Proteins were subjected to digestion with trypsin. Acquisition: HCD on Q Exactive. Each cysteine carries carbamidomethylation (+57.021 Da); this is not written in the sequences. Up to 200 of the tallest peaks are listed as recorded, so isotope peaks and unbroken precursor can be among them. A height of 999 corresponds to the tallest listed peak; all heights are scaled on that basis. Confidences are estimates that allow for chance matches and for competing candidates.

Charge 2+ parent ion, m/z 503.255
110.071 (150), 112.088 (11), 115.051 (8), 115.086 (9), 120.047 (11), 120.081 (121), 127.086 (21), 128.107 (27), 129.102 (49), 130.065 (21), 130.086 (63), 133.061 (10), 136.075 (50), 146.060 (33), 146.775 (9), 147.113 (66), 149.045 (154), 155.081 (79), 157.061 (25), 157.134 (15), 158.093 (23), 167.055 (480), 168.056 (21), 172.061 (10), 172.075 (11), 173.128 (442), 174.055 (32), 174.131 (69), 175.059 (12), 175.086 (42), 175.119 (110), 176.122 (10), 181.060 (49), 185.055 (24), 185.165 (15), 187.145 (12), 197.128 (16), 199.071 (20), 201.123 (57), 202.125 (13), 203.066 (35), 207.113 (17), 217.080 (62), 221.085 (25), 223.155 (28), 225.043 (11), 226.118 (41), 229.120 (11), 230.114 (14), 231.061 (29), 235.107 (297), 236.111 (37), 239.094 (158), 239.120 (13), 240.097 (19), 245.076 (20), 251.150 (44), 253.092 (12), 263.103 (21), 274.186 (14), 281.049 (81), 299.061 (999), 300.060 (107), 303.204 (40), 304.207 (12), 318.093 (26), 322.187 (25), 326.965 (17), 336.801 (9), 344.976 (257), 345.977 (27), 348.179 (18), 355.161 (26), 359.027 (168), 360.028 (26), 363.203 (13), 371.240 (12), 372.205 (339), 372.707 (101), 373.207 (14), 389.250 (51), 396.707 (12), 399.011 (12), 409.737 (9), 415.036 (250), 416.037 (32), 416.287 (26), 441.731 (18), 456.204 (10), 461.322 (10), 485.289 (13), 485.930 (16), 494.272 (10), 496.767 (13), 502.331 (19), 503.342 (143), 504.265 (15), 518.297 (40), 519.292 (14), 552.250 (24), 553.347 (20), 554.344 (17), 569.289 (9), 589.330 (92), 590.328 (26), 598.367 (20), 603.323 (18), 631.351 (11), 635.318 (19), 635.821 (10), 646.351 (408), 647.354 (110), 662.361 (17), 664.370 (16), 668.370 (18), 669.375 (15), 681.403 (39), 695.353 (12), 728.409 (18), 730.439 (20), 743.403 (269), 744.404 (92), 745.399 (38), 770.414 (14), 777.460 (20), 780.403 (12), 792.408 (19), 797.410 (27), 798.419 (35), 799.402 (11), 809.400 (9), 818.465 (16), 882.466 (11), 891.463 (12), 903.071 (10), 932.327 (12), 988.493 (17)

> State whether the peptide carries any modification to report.
Negative.

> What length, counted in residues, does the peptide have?
It has 9 residues.

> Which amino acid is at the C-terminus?
Arginine, written R.

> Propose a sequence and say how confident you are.
1. DFPGAETIR [high]

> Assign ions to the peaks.
112.088 = immonium R-NH3; 120.081 = immonium F; 158.093 = y1-NH3; 175.119 = y1; 176.122 = y1 M+1; 226.118 = internal-PGA; 235.107 = a2; 236.111 = a2 M+1; 263.103 = b2; 355.161 = internal-PGAE; 363.203 = y7-H2O++; 371.240 = y3-H2O; 372.205 = y7++; 372.707 = y7++ M+1; 373.207 = y7++ M+2; 389.250 = y3; 518.297 = y4; 569.289 = internal-PGAETI; 589.330 = y5; 590.328 = y5 M+1; 646.351 = y6; 647.354 = y6 M+1; 743.403 = y7; 744.404 = y7 M+1

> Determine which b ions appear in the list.
b2.

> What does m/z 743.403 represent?
Identity of m/z 743.403: y7 - the last 7 residues (PGAETIR), charge 1+.

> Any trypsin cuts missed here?
Count: 0.